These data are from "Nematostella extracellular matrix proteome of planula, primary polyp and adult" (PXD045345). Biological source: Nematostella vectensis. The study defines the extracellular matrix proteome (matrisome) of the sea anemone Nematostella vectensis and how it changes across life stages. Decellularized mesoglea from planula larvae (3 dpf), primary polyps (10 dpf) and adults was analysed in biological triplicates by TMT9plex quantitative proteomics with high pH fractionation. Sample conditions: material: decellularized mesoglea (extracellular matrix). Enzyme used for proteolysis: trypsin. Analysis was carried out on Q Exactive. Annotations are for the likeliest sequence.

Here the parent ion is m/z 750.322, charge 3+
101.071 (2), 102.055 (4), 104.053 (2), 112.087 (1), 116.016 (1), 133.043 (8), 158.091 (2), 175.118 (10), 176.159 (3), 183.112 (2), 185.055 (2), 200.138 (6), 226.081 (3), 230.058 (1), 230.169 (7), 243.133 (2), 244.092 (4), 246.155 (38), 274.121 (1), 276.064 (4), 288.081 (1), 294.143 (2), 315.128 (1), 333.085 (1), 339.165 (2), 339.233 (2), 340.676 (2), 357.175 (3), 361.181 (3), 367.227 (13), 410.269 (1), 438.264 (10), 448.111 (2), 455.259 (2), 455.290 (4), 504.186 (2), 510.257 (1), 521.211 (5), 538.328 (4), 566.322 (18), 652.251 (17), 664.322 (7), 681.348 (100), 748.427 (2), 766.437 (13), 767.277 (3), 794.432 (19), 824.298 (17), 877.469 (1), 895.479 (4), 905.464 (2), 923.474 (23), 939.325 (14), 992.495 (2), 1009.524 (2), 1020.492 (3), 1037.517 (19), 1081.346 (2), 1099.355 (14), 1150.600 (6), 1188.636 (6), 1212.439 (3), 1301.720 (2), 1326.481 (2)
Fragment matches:
ion	m/z
imm(Q)	101.071
imm(E)	102.055
imm(M)	104.053
imm(R-NH3)	112.087
imm(C(cam))	133.043
y(1)-NH3	158.091
y(1)	175.118
tag ion	230.169
int(LE)	243.133
int(QD)	244.092
y(2)	246.155
int(LC[Carbamidomethyl])	274.121
int(C[Carbamidomethyl]D)	276.064
int(DGD)	288.081
int(AQD)	315.128
int(C[Carbamidomethyl]DG)	333.085
a(1)	339.233
int(QDL)	357.175
y(3)	361.181
b(1)	367.227
a(2)	410.269
b(2)	438.264
int(C[Carbamidomethyl]DGD)	448.111
y(4)-NH3	504.186
b(7)-H2O++	510.257
y(4)	521.211
a(3)	538.328
b(3)	566.322
y(5)	652.251
b(4)-NH3	664.322
b(4)	681.348
a(5)	766.437
y(6)	767.277
b(5)	794.432
y(7)	824.298
a(6)	895.479
b(6)-H2O	905.464
b(6)	923.474
y(8)	939.325
a(7)	1009.524
b(7)-NH3	1020.492
b(7)	1037.517
y(9)-H2O	1081.346
y(9)	1099.355
b(8)	1150.600
y(10)	1212.439
y(11)	1326.481
Top candidate: [TMT6plex]-HAQDLENLC[Carbamidomethyl]DGDMC[Carbamidomethyl]DAR
Certainty: secure, 99%
Molecular formula: C85[13C]4H142N27[15N]O34S3
Bond coverage: 16 of 16
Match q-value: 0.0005
Protein match: Signal recognition particle subunit SRP68 (NEMVEDRAFT_v1g131967, A7SU98)
Protein positions: 104-120
Protein's organism: Nematostella vectensis